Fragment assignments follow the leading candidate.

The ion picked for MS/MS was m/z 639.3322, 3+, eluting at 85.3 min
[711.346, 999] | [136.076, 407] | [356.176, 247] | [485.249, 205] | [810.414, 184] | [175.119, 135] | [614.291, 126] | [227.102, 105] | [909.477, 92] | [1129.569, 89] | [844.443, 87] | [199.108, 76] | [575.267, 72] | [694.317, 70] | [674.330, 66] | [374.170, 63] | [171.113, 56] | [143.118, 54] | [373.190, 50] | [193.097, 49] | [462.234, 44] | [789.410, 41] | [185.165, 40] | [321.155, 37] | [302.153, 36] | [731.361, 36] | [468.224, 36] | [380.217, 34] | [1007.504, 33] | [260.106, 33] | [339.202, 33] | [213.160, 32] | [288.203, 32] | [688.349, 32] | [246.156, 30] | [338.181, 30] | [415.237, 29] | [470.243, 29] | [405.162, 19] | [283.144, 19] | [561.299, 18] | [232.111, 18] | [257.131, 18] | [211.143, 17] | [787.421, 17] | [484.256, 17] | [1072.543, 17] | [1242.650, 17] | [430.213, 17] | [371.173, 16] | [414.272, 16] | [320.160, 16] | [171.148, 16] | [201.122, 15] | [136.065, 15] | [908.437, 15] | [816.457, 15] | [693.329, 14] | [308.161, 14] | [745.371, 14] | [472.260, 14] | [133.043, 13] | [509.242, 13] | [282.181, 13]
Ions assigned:
mz,ion
175.12,y(1)+
338.18,y(2)+
485.25,y(3)+
614.29,y(4)+
711.35,y(5)+
356.18,y(5)++
810.41,y(6)+
909.48,y(7)+
1072.54,y(8)+
1129.57,y(9)+
1242.65,y(10)+
171.11,b(2)+
302.15,b(3)+
415.24,b(4)+
575.27,b(5)+
674.33,b(6)+
787.42,b(7)+
844.44,b(8)+
1007.50,b(9)+
321.16,y(2)-NH3+
468.22,y(3)-NH3+
693.33,y(5)-H2O+
694.32,y(5)-NH3+
143.12,a(2)+
185.17,internal-VI-CO
199.11,internal-PE-CO
213.16,internal-VI
227.10,internal-PE
232.11,internal-C[Carbamidomethyl]V-CO
260.11,internal-C[Carbamidomethyl]V
320.16,internal-GYV
373.19,internal-LC[Carbamidomethyl]V
374.17,internal-PEF
405.16,internal-MLC[Carbamidomethyl]
430.21,internal-C[Carbamidomethyl]VIG
133.04,immonium C(cam)
136.08,immonium Y
Leading candidate: VAMLC[Carbamidomethyl]VIGYVVPEFYR
Estimated confidence: 99%
Monoisotopic mass: 1914.9736 Da
Precursor mass error: +0.6 ppm
Cleavages seen: 14 of 15
Observed mass: 1914.975 Da
Stretches of unproven order: V1-A2

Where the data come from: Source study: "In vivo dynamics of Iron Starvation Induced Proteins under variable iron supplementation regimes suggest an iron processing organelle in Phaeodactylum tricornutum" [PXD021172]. Organism(s): Phaeodactylum tricornutum. The protein sample was treated with trypsin for digestion. Instrument of acquisition: Q Exactive Plus.